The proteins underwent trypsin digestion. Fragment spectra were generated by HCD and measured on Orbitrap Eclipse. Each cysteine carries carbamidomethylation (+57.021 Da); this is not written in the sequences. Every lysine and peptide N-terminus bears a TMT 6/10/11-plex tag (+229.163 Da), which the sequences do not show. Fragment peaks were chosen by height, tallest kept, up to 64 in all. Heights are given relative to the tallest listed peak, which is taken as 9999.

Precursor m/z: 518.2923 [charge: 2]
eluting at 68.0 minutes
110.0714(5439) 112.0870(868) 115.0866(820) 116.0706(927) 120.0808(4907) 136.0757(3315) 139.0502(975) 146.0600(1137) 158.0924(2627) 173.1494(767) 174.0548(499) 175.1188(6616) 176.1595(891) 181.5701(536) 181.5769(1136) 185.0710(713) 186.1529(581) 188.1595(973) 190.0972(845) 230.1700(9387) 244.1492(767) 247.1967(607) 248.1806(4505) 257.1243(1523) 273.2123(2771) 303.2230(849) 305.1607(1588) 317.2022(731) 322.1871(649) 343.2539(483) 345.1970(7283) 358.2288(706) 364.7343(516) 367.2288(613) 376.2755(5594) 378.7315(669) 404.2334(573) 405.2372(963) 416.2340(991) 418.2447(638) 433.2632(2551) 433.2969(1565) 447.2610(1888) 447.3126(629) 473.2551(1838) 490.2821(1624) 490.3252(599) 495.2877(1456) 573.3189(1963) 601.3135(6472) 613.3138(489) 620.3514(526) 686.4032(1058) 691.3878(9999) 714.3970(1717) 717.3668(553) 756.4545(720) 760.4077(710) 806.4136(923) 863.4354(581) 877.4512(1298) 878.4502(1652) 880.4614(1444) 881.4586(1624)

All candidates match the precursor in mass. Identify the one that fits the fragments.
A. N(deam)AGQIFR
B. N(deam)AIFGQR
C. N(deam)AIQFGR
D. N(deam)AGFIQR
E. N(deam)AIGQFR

N(deam)AGQIFR, candidate A.

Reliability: almost certain
Peak assignments:
m/z 112.0870: imm R-NH3
m/z 120.0808: imm F
m/z 158.0924: y1-NH3
m/z 175.1188: y1
m/z 230.1700: tag ion
m/z 257.1243: AGQ internal
m/z 305.1607: y2-NH3
m/z 317.2022: a1
m/z 322.1871: y2
m/z 345.1970: b1
m/z 416.2340: b2
m/z 418.2447: y3-NH3
m/z 473.2551: b3
m/z 573.3189: a4
m/z 601.3135: b4
m/z 620.3514: y5
m/z 686.4032: a5
m/z 691.3878: y6
m/z 714.3970: b5